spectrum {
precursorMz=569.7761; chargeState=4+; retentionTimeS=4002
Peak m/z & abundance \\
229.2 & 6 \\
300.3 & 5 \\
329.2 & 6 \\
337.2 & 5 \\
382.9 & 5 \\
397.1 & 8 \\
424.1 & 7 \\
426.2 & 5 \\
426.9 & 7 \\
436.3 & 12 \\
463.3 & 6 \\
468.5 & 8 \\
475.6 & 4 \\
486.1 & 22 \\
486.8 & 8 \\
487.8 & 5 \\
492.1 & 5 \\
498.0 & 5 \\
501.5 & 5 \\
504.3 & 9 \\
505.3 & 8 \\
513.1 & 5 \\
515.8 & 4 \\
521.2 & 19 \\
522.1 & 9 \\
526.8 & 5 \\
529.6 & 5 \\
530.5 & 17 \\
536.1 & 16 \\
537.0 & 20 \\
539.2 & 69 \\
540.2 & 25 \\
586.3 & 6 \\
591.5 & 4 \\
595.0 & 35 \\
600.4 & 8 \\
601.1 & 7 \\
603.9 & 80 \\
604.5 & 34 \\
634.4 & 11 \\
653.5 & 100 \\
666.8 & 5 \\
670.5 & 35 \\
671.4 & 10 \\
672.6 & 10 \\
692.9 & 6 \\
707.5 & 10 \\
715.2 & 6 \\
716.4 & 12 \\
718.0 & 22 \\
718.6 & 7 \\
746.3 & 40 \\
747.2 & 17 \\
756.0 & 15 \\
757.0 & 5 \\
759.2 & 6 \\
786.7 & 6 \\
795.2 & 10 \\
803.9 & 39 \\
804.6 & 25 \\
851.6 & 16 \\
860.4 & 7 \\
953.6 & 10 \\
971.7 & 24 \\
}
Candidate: KEDIAIN[Deamidated]GEVEGKEEEQETK (confident)
Modified residues: deamidation on N7; Error: +2.2 ppm; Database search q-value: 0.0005; Source protein: Neurofilament medium polypeptide (NEFM, O77788); Residues: 808-827; Organism: Bos taurus; Measured neutral mass: 2275.075 Da
Marked peaks: 436.3 is y11+++, 486.1 is b4 or b9++, 536.1 is b10++, 539.2 is y9++ or b5-H2O, 595.0 is y10-H2O++, 600.4 is b11++, 603.9 is y10++, 634.4 is y5, 653.5 is y11++, 670.5 is b6, 671.4 is b6 iso1, 692.9 is b13++, 718.0 is y12++, 746.3 is y13++, 795.2 is y14-H2O++, 803.9 is y14++, 851.6 is y15-H2O++, 860.4 is y15++, 953.6 is b9-H2O, 971.7 is b9

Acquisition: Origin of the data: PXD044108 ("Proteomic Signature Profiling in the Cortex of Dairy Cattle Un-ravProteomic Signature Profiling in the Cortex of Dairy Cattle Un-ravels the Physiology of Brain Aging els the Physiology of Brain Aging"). The sample was prepared from Bos taurus. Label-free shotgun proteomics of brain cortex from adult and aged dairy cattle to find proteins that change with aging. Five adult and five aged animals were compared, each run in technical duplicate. The sample: material: brain cortex; health: healthy; treatment: adult (7-12 years). Proteins were proteolysed with trypsin. Fragmentation by CID; spectra measured on LTQ Orbitrap. Expect fragment mass errors of up to 0.5 m/z.